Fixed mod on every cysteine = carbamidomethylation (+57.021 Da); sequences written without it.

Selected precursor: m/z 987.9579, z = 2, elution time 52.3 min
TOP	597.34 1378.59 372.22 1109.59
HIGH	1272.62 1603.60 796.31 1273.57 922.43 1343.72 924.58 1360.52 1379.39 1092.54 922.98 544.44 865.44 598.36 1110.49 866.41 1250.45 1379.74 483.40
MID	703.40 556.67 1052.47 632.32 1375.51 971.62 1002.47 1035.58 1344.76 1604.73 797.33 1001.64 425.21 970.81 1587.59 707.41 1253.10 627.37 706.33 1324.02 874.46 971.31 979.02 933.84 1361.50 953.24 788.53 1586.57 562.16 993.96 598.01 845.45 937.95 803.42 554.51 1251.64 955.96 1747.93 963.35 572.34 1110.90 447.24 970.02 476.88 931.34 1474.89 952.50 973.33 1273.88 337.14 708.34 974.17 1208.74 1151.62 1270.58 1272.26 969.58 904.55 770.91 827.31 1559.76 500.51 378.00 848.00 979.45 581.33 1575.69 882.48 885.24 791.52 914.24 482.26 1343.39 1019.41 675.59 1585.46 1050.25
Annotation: 372.22 y_3 +PQK, 597.34 y_5 +PQ, 796.31 y_7 +AQ, 924.58 y_8 +Q, 1052.47 y_9 +Q, 1109.59 y_10 +G, 1272.62 y_11 +Y, 1343.72 y_12 +A, 1474.89 y_13 +M, 788.53 y_14²⁺ +T, 845.45 y_16²⁺ +GG, 922.43 y_18²⁺ +PG, 632.32 b_7, 703.40 b_8 +A, 1250.45 b_13, 1378.59 b_14 +Q, 1603.60 b_16 +PQ, 482.26 y_4-H2O, 707.41 y_6-H2O, 1035.58 y_9-NH3, 1092.54 y_10-NH3, 1360.52 b_14-H2O, 1586.57 b_16-NH3, 483.40 b_6-H2O or y_4-NH3, 979.02 prec-H2O²⁺, 797.33 y_7 isotope, 1110.49 y_10 isotope, 1251.64 b_13 isotope, 1273.57 y_11 isotope, 1344.76 y_12 isotope, 1361.50 b_14-H2O isotope, 1379.39 b_14 isotope, 1587.59 b_16-NH3 isotope, 1604.73 b_16 isotope
Hits:
* MPGGGTMAYGQQAQPQPQK, secure
Formula: C83H131N25O27S2
Monoisotopic mass: 1973.9088 Da
Taxon: Prymnesium parvum
Neutral mass: 1973.901 Da
Order not shown by the fragments: P2-G3, P15-Q16, P17-K19

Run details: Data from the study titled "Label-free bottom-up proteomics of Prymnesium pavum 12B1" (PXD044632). The analysed material came from Prymnesium parvum. Experimental condition: strain: 12B1; material: lyophilized cell pellet; extract: tryptic peptides (urea/SDS lysate). Protein digestion was performed with trypsin. The spectra come from Orbitrap Fusion, and fragmentation was by CID. Expect fragment mass errors of up to 0.5 m/z.